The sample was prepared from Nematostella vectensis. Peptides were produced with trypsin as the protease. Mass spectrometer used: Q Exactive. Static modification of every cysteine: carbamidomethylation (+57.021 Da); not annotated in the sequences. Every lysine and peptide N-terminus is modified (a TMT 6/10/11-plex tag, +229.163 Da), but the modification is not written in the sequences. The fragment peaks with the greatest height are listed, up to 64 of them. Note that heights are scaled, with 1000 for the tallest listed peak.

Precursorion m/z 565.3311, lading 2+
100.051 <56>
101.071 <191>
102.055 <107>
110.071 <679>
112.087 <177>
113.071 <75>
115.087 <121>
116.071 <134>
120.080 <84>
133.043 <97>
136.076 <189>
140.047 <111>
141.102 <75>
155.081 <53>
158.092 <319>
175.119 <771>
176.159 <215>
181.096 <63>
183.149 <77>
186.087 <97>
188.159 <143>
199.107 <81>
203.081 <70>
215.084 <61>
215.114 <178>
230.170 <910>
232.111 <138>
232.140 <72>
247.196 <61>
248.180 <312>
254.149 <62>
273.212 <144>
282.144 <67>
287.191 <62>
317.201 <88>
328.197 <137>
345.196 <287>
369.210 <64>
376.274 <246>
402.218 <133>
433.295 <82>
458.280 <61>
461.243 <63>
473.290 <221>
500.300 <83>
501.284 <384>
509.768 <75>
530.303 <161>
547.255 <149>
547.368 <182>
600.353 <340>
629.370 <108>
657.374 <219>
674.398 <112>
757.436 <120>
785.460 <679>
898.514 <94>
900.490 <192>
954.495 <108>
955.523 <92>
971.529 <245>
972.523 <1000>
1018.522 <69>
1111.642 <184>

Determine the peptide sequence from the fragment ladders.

In neutral form, the 2+ precursor at m/z 565.3311 has a mass of 1128.648 Da.

Reading from the C-terminal end, the y series starts at water plus a proton (19.018):
y1 175.119: +156.101 = R
y2 232.140: +57.021 = G
y(n) 530.303: +298.163 = a stretch of undetermined residues
y(n) 629.370: +99.067 = V
y(n) 785.460: +156.090 = a gap consistent with R, or G + V
Gap between the last y ion and the whole peptide (MH+): 344.19 = D with the terminal +229.16

Series: b; read from: N-terminus; start: a proton (1.007):
b1 345.196: +344.189 = D with the terminal +229.16
b2 402.218: +57.022 = G
b3 501.284: +99.066 = V
b4 600.353: +99.069 = V
b5 657.374: +57.021 = G
b7 898.514: +241.140 = a gap consistent with L/I + Q
The gap from the last b ion to the whole peptide (MH+, less water) is 213.13, which corresponds to a gap consistent with G + R, or N + V

Combined: DGVVG(241.140 Da)GR. These steps give only the mass of each gap.

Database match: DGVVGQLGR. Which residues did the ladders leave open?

QL weighs 241.143, for the gap of 241.140.
Whole peptide: calculated 1128.645 Da, measured 1128.648.

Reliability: near certain
Peak assignments: [(175.119, "y1"), (232.140, "y2"), (530.303, "y5"), (629.370, "y6"), (785.460, "y8"), (345.196, "b1"), (402.218, "b2"), (501.284, "b3"), (600.353, "b4"), (657.374, "b5"), (898.514, "b7"), (158.092, "y1-17"), (215.114, "y2-17"), (328.197, "y3-17"), (317.201, "a1"), (101.071, "imm(Q)"), (112.087, "imm(R-17)"), (230.170, "tag ion")]